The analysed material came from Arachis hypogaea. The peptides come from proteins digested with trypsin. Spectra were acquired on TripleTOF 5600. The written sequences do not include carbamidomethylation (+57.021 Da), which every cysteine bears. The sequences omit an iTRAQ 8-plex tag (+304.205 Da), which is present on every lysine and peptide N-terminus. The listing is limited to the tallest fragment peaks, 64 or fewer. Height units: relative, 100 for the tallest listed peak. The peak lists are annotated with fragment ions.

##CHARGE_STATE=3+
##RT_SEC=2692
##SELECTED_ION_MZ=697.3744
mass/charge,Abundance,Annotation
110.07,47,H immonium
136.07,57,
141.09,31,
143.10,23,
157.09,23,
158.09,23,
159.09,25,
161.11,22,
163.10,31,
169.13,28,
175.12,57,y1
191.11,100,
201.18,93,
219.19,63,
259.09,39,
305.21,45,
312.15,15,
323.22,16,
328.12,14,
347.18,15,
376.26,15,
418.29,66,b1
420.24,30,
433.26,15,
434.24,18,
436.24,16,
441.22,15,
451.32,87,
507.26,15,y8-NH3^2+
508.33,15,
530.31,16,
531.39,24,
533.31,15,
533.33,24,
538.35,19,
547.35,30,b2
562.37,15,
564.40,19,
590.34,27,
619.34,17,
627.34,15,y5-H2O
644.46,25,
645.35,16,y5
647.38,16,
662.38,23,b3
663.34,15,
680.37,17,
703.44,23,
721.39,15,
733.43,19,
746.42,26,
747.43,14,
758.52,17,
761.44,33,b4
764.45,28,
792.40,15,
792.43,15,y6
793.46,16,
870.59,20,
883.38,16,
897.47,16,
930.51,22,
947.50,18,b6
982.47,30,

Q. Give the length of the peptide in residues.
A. It contains 15 residues.

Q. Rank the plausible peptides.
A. IEN[Deamidated]VEGLTHFDEILR (prob. 95%)